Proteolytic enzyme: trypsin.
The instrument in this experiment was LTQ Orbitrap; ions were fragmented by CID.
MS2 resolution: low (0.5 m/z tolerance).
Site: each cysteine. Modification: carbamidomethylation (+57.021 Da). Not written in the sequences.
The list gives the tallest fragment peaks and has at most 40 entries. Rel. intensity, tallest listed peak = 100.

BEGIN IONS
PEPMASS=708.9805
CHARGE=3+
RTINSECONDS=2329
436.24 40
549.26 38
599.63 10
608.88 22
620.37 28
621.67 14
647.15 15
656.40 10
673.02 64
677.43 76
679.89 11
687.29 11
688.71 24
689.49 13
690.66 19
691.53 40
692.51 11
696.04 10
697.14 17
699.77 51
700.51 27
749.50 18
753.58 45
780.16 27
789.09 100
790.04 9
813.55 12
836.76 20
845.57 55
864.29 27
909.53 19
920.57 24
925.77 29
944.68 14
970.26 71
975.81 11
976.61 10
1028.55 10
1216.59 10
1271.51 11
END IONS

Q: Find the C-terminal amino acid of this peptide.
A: R, that is, arginine.

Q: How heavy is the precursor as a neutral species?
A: That works out to 2123.920 Da: (m/z − 1.00728) × 3.

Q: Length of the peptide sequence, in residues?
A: 18 residues long.

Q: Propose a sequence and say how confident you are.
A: SVVLTSHSM(ox)EECEALCTR (confidence 99%)

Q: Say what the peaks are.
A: y3 (436.24) | y4 (549.26) | b11++ (608.88) | y5 (620.37) | y16+++ (647.15) | b12++ (688.71) | y6 (749.50) | b13++ (753.58) | b14-H2O++ (780.16) | b14++ (789.09) | y13++ (813.55) | b15++ (845.57) | y14++ (864.29) | y7 (909.53) | y15++ (920.57) | b16++ (925.77) | y16++ (970.26) | b17++ (975.81) | b11 (1216.59)

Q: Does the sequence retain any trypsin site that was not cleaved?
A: Zero missed sites.

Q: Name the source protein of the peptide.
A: ATP-binding cassette sub-family A member 7 (Abca7, Q91V24), residues 1991 to 2008; the same sequence is also encoded elsewhere (other genes: 2).

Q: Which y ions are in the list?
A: y3, y4, y5, y6, y7, y13, y14, y15 and y16.